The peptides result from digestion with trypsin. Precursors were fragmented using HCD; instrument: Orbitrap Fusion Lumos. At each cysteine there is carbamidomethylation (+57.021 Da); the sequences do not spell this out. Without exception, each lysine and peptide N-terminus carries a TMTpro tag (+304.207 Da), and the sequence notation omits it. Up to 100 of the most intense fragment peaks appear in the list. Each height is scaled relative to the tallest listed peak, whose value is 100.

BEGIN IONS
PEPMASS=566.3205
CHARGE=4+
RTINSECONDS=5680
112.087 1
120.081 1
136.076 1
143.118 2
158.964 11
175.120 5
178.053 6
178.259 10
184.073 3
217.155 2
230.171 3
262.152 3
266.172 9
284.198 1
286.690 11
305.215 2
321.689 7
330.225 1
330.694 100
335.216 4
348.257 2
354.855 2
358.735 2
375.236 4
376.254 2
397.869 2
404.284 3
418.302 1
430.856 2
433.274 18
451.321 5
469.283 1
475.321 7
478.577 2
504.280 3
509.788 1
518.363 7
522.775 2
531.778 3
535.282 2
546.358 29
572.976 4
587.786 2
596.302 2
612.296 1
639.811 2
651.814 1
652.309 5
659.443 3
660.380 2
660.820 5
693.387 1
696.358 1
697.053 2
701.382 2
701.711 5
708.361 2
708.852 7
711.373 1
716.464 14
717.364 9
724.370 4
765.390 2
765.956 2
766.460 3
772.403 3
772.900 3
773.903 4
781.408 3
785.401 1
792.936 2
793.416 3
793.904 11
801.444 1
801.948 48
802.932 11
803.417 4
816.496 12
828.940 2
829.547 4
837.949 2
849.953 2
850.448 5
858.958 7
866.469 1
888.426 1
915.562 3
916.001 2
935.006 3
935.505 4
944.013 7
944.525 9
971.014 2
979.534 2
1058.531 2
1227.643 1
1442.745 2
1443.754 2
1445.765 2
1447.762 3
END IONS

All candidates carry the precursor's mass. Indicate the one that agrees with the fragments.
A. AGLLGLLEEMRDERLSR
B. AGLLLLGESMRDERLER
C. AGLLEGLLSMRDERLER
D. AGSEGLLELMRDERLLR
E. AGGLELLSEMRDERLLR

Result: A, AGLLGLLEEMRDERLSR. The b and y ions that match come to 27 for A, 12 for B, 11 for C, 5 for D and 5 for E.

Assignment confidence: secure
Assigned peaks: 112.087 R-NH3 immonium, 175.120 y1, 262.152 y2, 266.172 y4++, 284.198 int GLL, 305.215 tag ion, 321.689 y5-H2O++, 330.694 y5++, 348.257 a1, 354.855 y8+++, 375.236 y3, 376.254 b1, 397.869 y9+++, 433.274 b2, 478.577 y11+++, 518.363 a3, 522.775 y8-H2O++, 531.778 y8++, 535.282 y13+++, 546.358 b3, 572.976 y14+++, 587.786 y9-NH3++, 596.302 y9++, 651.814 y10-H2O++, 652.309 y10-NH3++, 659.443 b4, 660.380 y5, 660.820 y10++, 708.361 y11-H2O++, 708.852 y11-NH3++, 716.464 b5, 717.364 y11++, 765.390 y12-NH3++, 773.903 y12++, 792.936 b12-H2O++, 793.416 y13-H2O++, 793.904 y13-NH3++, 801.948 b12++, 829.547 b6, 849.953 y14-H2O++, 850.448 y14-NH3++, 858.958 y14++, 866.469 b13++, 935.006 y16-H2O++, 935.505 y16-H2O++ isotope, 944.013 y16++, 944.525 b14++